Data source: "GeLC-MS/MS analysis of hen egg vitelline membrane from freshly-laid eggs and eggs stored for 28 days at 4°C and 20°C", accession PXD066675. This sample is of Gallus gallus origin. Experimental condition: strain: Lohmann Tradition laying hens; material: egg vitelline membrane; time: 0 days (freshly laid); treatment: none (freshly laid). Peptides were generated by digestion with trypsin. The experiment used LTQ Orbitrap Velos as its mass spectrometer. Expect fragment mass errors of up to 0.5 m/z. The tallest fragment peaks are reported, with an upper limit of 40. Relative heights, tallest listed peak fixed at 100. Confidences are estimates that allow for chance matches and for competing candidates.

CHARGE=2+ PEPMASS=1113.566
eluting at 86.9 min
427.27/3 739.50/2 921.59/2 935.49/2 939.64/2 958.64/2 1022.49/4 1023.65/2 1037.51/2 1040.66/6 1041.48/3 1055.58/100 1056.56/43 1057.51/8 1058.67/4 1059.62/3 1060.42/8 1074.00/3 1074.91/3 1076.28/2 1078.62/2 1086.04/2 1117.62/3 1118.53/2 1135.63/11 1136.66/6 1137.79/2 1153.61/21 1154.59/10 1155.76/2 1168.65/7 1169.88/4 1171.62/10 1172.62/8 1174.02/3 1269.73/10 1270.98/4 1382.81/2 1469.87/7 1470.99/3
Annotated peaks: 958.64 is y9 | 1055.58 is y10 | 1168.65 is y11 | 1269.73 is y12 | 1382.81 is y13 | 1469.87 is y14 | 1171.62 is b12 | 1076.28 is y21-H2O^2+ | 1040.66 is b11-H2O | 1153.61 is b12-H2O | 1041.48 is b11-H2O isotope | 1056.56 is y10 isotope | 1154.59 is b12-H2O isotope | 1172.62 is b12 isotope | 1470.99 is y14 isotope
Candidate: GSPAEESVSLTLPPNTVEGSVR
P(correct): 90%
Formula: C94H156N26O36 | Monoisotopic mass: 2225.1176 Da | Intensity explained: 73% | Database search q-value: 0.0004 | Source protein: Alpha-2-macroglobulin like 1 (A2ML1, A0A8V0ZQ48) | Precursor neutral mass: 2225.117 Da | Order not shown by the fragments: G1-V8, P14-R22